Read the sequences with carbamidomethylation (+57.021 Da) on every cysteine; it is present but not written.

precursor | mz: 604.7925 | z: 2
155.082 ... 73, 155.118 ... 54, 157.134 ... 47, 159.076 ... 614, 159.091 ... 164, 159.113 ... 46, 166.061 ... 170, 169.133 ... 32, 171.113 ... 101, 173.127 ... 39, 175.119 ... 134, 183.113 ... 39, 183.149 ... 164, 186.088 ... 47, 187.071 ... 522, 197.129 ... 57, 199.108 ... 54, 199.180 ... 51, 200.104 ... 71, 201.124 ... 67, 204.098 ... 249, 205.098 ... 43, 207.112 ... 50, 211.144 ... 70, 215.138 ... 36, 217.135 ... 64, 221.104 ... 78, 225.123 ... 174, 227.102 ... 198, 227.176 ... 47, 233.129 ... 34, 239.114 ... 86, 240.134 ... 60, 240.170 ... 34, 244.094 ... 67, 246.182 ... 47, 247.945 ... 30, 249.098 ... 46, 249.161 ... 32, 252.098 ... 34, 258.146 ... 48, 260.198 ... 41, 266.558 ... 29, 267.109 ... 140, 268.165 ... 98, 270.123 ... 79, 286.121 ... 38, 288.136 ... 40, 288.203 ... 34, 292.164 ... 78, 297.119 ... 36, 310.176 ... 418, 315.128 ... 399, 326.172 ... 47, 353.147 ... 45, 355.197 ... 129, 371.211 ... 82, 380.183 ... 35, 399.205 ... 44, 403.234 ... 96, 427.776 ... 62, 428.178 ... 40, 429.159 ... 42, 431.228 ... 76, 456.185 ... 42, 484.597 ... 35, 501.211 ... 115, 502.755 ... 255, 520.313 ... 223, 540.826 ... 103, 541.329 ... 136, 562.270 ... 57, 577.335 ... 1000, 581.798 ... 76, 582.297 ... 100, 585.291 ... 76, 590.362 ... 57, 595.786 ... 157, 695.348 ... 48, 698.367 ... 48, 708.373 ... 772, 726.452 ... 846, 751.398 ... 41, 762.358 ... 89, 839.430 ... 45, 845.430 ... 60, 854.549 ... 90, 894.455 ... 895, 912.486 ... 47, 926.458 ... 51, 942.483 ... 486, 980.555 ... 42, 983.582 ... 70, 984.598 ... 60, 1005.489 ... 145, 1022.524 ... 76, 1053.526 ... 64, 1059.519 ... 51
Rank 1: DAQWMGPIYK
How sure: confident
Modifications: none | Formula: C56H81N13O15S | Error: +0.7 ppm | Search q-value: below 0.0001 | Organism: Aquifex aeolicus | Precursor neutral mass: 1207.570 Da | Residues the ladder does not order: D1-A2, P7-I8, Y9-K10
Fragment ions: int GP = 155.082, a2 = 159.076, W immonium = 159.091, int PI-CO = 183.149, b2 = 187.071, int AQ = 200.104, int PI = 211.144, int GPI = 268.165, int MGP = 286.121, y2-H2O = 292.164, b3-H2O = 297.119, y2 = 310.176, b3 = 315.128, int MGPI = 399.205, int GPIY = 431.228, b4 = 501.211, y4 = 520.313, y5 = 577.335, precursor-H2O++ = 595.786, y6 = 708.373, y7 = 894.455, y8-NH3 = 1005.489

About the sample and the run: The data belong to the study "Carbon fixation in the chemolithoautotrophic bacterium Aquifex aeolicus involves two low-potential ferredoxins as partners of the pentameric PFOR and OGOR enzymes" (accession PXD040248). The sample material stems from Aquifex aeolicus. The sample: strain: VF5; material: cells; medium: SME mineral medium with thiosulfate under H2/CO2; time: late exponential phase; extract: total protein extract (5% SDS), S-Trap digestion. The sample was digested using trypsin. The instrument was Q Exactive, and the fragmentation method was HCD.